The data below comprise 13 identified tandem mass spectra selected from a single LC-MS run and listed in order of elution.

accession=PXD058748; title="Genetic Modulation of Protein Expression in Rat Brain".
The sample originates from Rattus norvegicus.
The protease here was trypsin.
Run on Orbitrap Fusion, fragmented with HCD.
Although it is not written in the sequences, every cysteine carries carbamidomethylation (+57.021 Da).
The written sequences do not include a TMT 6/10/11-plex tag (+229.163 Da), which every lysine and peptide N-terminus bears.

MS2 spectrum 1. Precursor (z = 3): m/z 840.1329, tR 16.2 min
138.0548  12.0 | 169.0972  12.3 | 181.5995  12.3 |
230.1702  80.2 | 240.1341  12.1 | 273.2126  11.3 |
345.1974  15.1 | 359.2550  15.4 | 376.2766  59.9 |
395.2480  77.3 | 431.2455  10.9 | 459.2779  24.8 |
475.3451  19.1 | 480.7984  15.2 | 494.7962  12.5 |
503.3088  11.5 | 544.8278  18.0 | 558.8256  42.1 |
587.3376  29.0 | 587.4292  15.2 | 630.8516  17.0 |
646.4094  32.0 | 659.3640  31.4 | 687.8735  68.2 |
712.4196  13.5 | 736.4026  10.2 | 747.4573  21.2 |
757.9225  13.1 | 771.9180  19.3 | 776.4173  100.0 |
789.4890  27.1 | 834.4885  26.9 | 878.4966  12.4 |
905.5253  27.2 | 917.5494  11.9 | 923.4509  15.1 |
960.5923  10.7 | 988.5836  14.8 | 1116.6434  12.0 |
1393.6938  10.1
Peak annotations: [(376.2766, "y1"), (475.3451, "y2"), (646.4094, "y4"), (747.4573, "y5"), (834.4885, "y6"), (905.5253, "y7"), (587.4292, "b1"), (789.4890, "b3"), (395.2480, "b3++"), (917.5494, "b4"), (459.2779, "b4++"), (988.5836, "b5"), (494.7962, "b5++"), (1116.6434, "b6"), (558.8256, "b6++"), (587.3376, "b7++"), (630.8516, "b8++"), (659.3640, "b9++"), (687.8735, "b10++"), (736.4026, "b11++"), (771.9180, "b12++"), (960.5923, "a5"), (169.0972, "internal-PA"), (240.1341, "internal-PAA"), (230.1702, "intact tag")]
Interpretation: KSDQAQGSGGPAAASTGNVK
P(correct): 99%
Lower-ranked matches: none found
Precursor mass error: +0.5 ppm; Cleavages seen: 17 of 19; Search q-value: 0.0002

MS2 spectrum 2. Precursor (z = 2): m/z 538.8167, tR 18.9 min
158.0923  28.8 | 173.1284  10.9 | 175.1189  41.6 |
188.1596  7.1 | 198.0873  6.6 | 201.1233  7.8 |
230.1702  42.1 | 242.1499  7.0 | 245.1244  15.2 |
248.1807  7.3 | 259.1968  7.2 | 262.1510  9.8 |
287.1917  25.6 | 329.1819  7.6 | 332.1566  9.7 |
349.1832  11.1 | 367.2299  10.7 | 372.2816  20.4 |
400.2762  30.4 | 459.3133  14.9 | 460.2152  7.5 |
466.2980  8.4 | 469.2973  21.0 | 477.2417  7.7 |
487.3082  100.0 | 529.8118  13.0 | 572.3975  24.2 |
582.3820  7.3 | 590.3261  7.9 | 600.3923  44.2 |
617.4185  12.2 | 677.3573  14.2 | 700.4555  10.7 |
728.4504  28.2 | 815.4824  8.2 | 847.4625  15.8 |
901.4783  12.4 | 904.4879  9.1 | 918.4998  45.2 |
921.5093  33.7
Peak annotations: [(175.1189, "y1"), (262.1510, "y2"), (349.1832, "y3"), (477.2417, "y4"), (590.3261, "y5"), (677.3573, "y6"), (287.1917, "b1"), (400.2762, "b2"), (487.3082, "b3"), (600.3923, "b4"), (728.4504, "b5"), (815.4824, "b6"), (158.0923, "y1-NH3"), (245.1244, "y2-NH3"), (332.1566, "y3-NH3"), (460.2152, "y4-NH3"), (469.2973, "b3-H2O"), (582.3820, "b4-H2O"), (259.1968, "a1"), (372.2816, "a2"), (459.3133, "a3"), (572.3975, "a4"), (700.4555, "a5"), (529.8118, "precursor-H2O++"), (173.1284, "internal-LS-CO"), (201.1233, "internal-LS"), (242.1499, "internal-LQ"), (329.1819, "internal-SLQ"), (230.1702, "intact tag")]
Interpretation: GLSLQSSR
P(correct): 99%
Lower-ranked matches: none found
Precursor mass error: -0.0 ppm; Cleavages seen: 7 of 7; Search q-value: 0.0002

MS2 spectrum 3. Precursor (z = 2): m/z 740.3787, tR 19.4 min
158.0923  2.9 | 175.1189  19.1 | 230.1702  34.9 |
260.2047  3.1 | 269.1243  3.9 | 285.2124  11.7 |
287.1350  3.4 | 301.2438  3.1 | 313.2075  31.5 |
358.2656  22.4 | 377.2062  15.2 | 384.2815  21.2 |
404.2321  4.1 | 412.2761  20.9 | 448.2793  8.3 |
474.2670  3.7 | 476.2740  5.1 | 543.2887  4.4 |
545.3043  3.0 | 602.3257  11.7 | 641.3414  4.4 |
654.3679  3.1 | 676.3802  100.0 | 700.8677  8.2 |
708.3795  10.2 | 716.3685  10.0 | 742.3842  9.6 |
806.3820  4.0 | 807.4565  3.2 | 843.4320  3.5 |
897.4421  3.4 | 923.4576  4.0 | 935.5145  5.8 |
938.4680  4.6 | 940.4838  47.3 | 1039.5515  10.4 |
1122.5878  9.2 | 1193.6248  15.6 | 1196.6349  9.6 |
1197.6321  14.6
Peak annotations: [(175.1189, "y1"), (474.2670, "y4"), (545.3043, "y5"), (602.3257, "y6"), (806.3820, "y8"), (377.2062, "b1"), (476.2740, "b2"), (158.0923, "y1-NH3"), (287.1350, "y2-NH3"), (742.3842, "y8-CH4SO"), (843.4320, "y9-CH4SO"), (940.4838, "y10-CH4SO"), (1039.5515, "y11-CH4SO"), (412.2761, "b2-CH4SO"), (448.2793, "a2"), (708.3795, "precursor-CH4SO++"), (230.1702, "intact tag")]
Interpretation: M(+15.99)VPTGM(+15.99)GAGLER
P(correct): 90%
Lower-ranked matches: none found
Precursor mass error: +0.3 ppm; Cleavages seen: 7 of 11; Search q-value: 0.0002

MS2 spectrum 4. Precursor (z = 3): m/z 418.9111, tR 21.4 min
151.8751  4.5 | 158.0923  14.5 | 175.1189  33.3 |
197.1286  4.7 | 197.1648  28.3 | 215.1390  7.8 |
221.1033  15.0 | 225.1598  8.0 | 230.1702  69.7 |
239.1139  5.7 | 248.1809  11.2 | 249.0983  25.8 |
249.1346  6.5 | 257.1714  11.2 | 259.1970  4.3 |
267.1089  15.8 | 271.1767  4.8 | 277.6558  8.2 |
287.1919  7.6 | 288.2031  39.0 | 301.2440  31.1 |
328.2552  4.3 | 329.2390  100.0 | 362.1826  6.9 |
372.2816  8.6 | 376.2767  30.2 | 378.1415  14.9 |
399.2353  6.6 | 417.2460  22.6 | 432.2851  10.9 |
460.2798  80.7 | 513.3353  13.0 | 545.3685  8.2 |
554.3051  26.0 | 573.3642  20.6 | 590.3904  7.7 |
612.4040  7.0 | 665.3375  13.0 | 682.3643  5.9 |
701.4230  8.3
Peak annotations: [(175.1189, "y1"), (288.2031, "y2"), (417.2460, "y3"), (554.3051, "y4"), (277.6558, "y4++"), (682.3643, "y5"), (329.2390, "b1"), (460.2798, "b2"), (573.3642, "b3"), (701.4230, "b4"), (158.0923, "y1-NH3"), (271.1767, "y2-NH3"), (399.2353, "y3-H2O"), (665.3375, "y5-NH3"), (301.2440, "a1"), (432.2851, "a2"), (545.3685, "a3"), (239.1139, "internal-HE-CO"), (249.0983, "internal-HE-H2O"), (267.1089, "internal-HE"), (230.1702, "intact tag")]
Interpretation: VMLQHELR
P(correct): 99%
Lower-ranked matches: none found
Precursor mass error: -0.2 ppm; Cleavages seen: 7 of 7; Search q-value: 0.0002

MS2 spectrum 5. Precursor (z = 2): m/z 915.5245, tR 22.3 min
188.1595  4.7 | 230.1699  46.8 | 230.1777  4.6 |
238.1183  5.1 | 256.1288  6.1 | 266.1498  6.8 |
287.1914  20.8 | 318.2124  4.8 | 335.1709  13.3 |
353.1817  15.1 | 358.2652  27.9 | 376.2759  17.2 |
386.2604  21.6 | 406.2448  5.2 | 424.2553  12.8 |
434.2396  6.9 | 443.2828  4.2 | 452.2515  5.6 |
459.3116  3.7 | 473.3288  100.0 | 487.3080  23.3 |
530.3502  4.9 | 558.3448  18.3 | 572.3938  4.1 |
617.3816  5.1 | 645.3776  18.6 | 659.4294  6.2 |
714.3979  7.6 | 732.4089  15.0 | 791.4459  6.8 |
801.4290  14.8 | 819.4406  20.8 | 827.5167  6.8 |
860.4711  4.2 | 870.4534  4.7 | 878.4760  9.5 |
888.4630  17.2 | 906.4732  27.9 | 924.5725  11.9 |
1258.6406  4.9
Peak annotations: [(376.2759, "y1"), (473.3288, "y2"), (572.3938, "y3"), (659.4294, "y4"), (827.5167, "y6"), (924.5725, "y7"), (287.1914, "b1"), (386.2604, "b2"), (487.3080, "b3"), (558.3448, "b4"), (645.3776, "b5"), (732.4089, "b6"), (819.4406, "b7"), (906.4732, "b8"), (1258.6406, "b12"), (714.3979, "b6-H2O"), (801.4290, "b7-H2O"), (888.4630, "b8-H2O"), (358.2652, "a2"), (459.3116, "a3"), (530.3502, "a4"), (617.3816, "a5"), (791.4459, "a7"), (878.4760, "a8"), (238.1183, "internal-PAS-H2O"), (256.1288, "internal-PAS"), (266.1498, "internal-PPA"), (353.1817, "internal-SPPA"), (452.2515, "internal-PPASV"), (230.1699, "intact tag")]
Interpretation: GVTASSSSPPASVPK
P(correct): 99%
Lower-ranked matches: none found
Precursor mass error: +2.4 ppm; Cleavages seen: 13 of 14; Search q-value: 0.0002

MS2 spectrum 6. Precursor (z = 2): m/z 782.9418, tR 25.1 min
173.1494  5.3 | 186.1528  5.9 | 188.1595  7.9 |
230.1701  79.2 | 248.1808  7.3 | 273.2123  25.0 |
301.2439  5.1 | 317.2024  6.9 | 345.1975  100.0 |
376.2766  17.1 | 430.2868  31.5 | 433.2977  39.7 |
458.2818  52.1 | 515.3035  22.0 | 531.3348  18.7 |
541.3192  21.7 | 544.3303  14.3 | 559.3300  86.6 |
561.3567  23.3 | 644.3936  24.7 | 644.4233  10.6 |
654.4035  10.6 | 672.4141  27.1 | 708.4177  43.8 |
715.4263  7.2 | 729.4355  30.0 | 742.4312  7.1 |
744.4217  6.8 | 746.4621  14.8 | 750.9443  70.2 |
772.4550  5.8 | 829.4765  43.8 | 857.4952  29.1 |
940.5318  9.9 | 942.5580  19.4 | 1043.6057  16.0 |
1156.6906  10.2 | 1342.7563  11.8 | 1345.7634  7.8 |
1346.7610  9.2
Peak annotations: [(376.2766, "y1"), (433.2977, "y2"), (561.3567, "y3"), (345.1975, "b1"), (458.2818, "b2"), (559.3300, "b3"), (672.4141, "b4"), (729.4355, "b5"), (857.4952, "b6"), (544.3303, "y3-NH3"), (644.3936, "y4-CH4SO"), (772.4550, "y5-CH4SO"), (829.4765, "y6-CH4SO"), (942.5580, "y7-CH4SO"), (1043.6057, "y8-CH4SO"), (1156.6906, "y9-CH4SO"), (541.3192, "b3-H2O"), (654.4035, "b4-H2O"), (940.5318, "b7-CH4SO"), (317.2024, "a1"), (430.2868, "a2"), (531.3348, "a3"), (644.4233, "a4"), (750.9443, "precursor-CH4SO++"), (230.1701, "intact tag")]
Interpretation: DLTIGQM(+15.99)QGK
P(correct): 99%
Lower-ranked matches: none found
Precursor mass error: -0.4 ppm; Cleavages seen: 9 of 9; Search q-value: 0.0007

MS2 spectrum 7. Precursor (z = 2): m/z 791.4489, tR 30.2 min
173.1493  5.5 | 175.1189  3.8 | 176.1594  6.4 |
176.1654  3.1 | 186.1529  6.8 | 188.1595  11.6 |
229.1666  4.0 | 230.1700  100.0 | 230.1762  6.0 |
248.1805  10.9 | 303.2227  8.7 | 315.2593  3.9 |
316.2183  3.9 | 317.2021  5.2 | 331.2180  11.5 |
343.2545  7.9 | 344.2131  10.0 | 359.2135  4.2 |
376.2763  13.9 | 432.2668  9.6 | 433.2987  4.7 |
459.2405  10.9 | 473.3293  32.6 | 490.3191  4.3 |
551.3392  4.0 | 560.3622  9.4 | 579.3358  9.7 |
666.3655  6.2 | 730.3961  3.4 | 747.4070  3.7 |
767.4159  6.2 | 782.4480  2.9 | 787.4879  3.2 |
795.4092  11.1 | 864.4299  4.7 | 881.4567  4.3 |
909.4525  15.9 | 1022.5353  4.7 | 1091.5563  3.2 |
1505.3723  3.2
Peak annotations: [(376.2763, "y1"), (473.3293, "y2"), (560.3622, "y3"), (787.4879, "y5"), (331.2180, "b1"), (432.2668, "b2"), (579.3358, "b3"), (666.3655, "b4"), (795.4092, "b5"), (909.4525, "b6"), (1022.5353, "b7"), (1091.5563, "b8-H2O"), (303.2227, "a1"), (551.3392, "a3"), (767.4159, "a5"), (881.4567, "a6"), (782.4480, "precursor-H2O++"), (230.1700, "intact tag")]
Interpretation: TTFSENLSPK
P(correct): 99%
Lower-ranked matches: none found
Precursor mass error: +1.1 ppm; Cleavages seen: 9 of 9; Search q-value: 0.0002

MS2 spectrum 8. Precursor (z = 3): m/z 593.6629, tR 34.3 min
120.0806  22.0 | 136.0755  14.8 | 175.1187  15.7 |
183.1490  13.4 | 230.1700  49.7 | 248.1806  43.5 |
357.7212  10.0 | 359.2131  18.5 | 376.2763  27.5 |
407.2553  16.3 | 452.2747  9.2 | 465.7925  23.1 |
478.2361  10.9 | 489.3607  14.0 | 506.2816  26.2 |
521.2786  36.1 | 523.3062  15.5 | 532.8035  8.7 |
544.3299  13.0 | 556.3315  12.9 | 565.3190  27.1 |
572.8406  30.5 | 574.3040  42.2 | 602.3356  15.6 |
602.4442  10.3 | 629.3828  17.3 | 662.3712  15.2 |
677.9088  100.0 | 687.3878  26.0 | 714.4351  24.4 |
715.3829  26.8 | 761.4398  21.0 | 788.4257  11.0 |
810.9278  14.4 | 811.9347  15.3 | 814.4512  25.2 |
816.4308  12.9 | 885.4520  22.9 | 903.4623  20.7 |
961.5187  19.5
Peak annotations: [(175.1187, "y1"), (556.3315, "y5"), (532.8035, "y9++"), (359.2131, "b1"), (715.3829, "b5"), (814.4512, "b6"), (961.5187, "b7"), (687.3878, "a5"), (120.0806, "imm. F"), (136.0755, "imm. Y"), (230.1700, "intact tag")]
Interpretation: ELGGEVFYVGPARR
P(correct): 90%
Lower-ranked matches: none found
Precursor mass error: -0.5 ppm; Cleavages seen: 6 of 13; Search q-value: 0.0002

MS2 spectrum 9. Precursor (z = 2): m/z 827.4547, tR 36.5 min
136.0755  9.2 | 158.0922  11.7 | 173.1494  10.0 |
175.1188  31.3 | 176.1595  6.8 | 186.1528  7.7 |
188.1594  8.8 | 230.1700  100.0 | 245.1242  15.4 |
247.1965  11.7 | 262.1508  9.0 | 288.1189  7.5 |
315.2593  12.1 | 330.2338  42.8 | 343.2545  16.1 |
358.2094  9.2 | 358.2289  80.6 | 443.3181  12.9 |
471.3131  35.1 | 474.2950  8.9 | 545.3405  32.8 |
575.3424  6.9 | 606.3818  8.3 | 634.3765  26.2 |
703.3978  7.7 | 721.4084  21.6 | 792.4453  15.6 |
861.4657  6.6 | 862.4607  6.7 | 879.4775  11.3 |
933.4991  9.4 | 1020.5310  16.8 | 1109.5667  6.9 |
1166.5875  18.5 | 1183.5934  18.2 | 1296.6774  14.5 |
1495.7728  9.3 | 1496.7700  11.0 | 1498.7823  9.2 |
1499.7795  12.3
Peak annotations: [(175.1188, "y1"), (262.1508, "y2"), (545.3405, "y5"), (862.4607, "y8"), (933.4991, "y9"), (1020.5310, "y10"), (1183.5934, "y11"), (1296.6774, "y12"), (358.2289, "b1"), (471.3131, "b2"), (634.3765, "b3"), (721.4084, "b4"), (792.4453, "b5"), (879.4775, "b6"), (1109.5667, "b8"), (1166.5875, "b9"), (158.0922, "y1-NH3"), (245.1242, "y2-NH3"), (358.2094, "y3-NH3"), (703.3978, "b4-H2O"), (861.4657, "b6-H2O"), (330.2338, "a1"), (443.3181, "a2"), (606.3818, "a3"), (288.1189, "internal-TEG"), (136.0755, "imm. Y"), (230.1700, "intact tag")]
Interpretation: QLYSASTEGLLSR
P(correct): 99%
Lower-ranked matches: none found
Precursor mass error: +0.7 ppm; Cleavages seen: 10 of 12; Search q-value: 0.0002

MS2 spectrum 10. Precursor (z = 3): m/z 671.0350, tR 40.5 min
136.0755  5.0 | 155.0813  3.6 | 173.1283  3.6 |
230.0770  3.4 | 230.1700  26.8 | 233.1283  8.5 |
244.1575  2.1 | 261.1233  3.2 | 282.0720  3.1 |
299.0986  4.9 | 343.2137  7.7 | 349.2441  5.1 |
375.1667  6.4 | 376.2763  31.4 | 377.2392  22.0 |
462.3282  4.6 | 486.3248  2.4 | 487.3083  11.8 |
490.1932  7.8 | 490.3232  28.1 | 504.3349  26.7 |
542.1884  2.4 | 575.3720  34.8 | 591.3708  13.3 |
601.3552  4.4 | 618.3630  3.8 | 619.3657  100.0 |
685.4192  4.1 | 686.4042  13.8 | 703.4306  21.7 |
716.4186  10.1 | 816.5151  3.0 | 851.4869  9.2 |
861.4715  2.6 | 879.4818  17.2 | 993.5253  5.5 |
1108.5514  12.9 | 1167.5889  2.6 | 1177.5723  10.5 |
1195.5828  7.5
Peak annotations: [(376.2763, "y1"), (504.3349, "y2"), (575.3720, "y3"), (703.4306, "y4"), (816.5151, "y5"), (377.2392, "b1"), (490.3232, "b2"), (619.3657, "b3"), (716.4186, "b4"), (879.4818, "b5"), (993.5253, "b6"), (1108.5514, "b7"), (1195.5828, "b8"), (486.3248, "y2-H2O"), (487.3083, "y2-NH3"), (244.1575, "y2-NH3++"), (685.4192, "y4-H2O"), (686.4042, "y4-NH3"), (601.3552, "b3-H2O"), (861.4715, "b5-H2O"), (1177.5723, "b8-H2O"), (349.2441, "a1"), (462.3282, "a2"), (591.3708, "a3"), (851.4869, "a5"), (1167.5889, "a8"), (230.0770, "internal-ND"), (233.1283, "internal-PY-CO"), (261.1233, "internal-PY"), (375.1667, "internal-PYN"), (490.1932, "internal-PYND"), (136.0755, "imm. Y"), (230.1700, "intact tag")]
Interpretation: FLEPYNDSIQAQK
P(correct): 99%
Lower-ranked matches: none found
Precursor mass error: +0.2 ppm; Cleavages seen: 12 of 12; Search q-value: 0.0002

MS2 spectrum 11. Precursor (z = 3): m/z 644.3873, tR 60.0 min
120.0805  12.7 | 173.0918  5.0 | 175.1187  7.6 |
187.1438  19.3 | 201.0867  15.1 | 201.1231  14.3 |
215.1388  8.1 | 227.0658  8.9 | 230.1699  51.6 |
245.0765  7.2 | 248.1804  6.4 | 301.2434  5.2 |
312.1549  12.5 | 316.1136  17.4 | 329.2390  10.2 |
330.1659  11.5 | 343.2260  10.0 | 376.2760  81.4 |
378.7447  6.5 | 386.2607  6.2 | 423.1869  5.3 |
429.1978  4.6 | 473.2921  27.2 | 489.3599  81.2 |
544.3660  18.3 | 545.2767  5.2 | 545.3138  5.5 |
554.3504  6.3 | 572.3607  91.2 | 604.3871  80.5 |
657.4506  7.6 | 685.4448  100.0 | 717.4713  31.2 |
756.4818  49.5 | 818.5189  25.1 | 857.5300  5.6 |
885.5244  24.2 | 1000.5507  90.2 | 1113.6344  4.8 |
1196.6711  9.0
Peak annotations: [(376.2760, "y1"), (489.3599, "y2"), (604.3871, "y3"), (717.4713, "y4"), (818.5189, "y5"), (329.2390, "b1"), (386.2607, "b2"), (473.2921, "b3"), (572.3607, "b4"), (685.4448, "b5"), (756.4818, "b6"), (885.5244, "b7"), (1000.5507, "b8"), (1113.6344, "b9"), (554.3504, "b4-H2O"), (1196.6711, "b10-H2O"), (301.2434, "a1"), (544.3660, "a4"), (657.4506, "a5"), (857.5300, "a7"), (173.0918, "internal-AE-CO"), (187.1438, "internal-LT-CO"), (201.0867, "internal-AE"), (215.1388, "internal-LT"), (227.0658, "internal-ED-H2O"), (245.0765, "internal-ED"), (312.1549, "internal-DLT-H2O"), (316.1136, "internal-AED"), (330.1659, "internal-DLT"), (429.1978, "internal-LAED"), (230.1699, "intact tag")]
Interpretation: VGSVLAEDLTLDLK
P(correct): 99%
Lower-ranked matches: none found
Precursor mass error: +0.4 ppm; Cleavages seen: 13 of 13; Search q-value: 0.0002

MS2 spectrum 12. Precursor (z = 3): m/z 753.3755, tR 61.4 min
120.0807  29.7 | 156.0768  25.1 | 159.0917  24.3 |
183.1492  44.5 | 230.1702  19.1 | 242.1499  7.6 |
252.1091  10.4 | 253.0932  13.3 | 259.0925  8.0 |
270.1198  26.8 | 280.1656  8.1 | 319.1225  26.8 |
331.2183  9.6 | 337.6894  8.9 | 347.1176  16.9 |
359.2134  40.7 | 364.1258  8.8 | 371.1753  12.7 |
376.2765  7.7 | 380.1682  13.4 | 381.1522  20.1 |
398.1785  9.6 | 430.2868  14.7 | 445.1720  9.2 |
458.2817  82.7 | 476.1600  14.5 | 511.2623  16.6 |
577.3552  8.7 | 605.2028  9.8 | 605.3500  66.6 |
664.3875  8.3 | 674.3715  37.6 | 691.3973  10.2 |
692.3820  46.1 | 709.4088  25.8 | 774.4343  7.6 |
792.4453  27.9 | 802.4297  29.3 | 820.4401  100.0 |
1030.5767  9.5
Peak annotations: [(156.0768, "y1"), (270.1198, "y2"), (398.1785, "y3"), (511.2623, "y4"), (359.2134, "b1"), (458.2817, "b2"), (605.3500, "b3"), (692.3820, "b4"), (820.4401, "b5"), (1030.5767, "b7"), (252.1091, "y2-H2O"), (253.0932, "y2-NH3"), (380.1682, "y3-H2O"), (381.1522, "y3-NH3"), (674.3715, "b4-H2O"), (802.4297, "b5-H2O"), (331.2183, "a1"), (430.2868, "a2"), (577.3552, "a3"), (664.3875, "a4"), (792.4453, "a5"), (242.1499, "internal-LQ"), (259.0925, "internal-EE"), (319.1225, "internal-CW-CO"), (347.1176, "internal-CW"), (371.1753, "internal-PIC"), (445.1720, "internal-WEE"), (476.1600, "internal-CWE"), (605.2028, "internal-CWEE"), (120.0807, "imm. F"), (159.0917, "imm. W"), (230.1702, "intact tag")]
Interpretation: EVFSQPICWEELLQNH
P(correct): 99%
Lower-ranked matches: none found
Precursor mass error: +0.3 ppm; Cleavages seen: 10 of 15; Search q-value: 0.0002

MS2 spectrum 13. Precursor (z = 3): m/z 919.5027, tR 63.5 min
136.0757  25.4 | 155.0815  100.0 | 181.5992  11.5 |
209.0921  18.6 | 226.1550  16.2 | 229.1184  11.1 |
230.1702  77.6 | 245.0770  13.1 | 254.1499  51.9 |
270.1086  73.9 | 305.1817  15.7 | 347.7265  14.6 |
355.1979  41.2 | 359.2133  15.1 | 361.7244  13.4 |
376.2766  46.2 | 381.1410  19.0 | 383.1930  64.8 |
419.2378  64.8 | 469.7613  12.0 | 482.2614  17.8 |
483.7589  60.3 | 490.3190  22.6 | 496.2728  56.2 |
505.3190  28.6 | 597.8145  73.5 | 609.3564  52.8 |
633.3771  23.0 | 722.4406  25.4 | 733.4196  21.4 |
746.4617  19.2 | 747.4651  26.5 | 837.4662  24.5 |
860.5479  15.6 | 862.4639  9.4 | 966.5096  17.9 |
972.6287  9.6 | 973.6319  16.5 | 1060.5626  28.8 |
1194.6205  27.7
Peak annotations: [(376.2766, "y1"), (490.3190, "y2"), (733.4196, "y4"), (862.4639, "y5"), (482.2614, "y6++"), (1060.5626, "y7"), (359.2133, "b1"), (496.2728, "b2"), (609.3564, "b3"), (305.1817, "b3++"), (722.4406, "b4"), (361.7244, "b4++"), (837.4662, "b5"), (419.2378, "b5++"), (966.5096, "b6"), (483.7589, "b6++"), (1194.6205, "b8"), (597.8145, "b8++"), (229.1184, "internal-ID"), (245.0770, "internal-DE"), (136.0757, "imm. Y"), (230.1702, "intact tag")]
Interpretation: EHLIDELDYILLPTEGWNK
P(correct): 99%
Lower-ranked matches: none found
Precursor mass error: +0.9 ppm; Cleavages seen: 13 of 18; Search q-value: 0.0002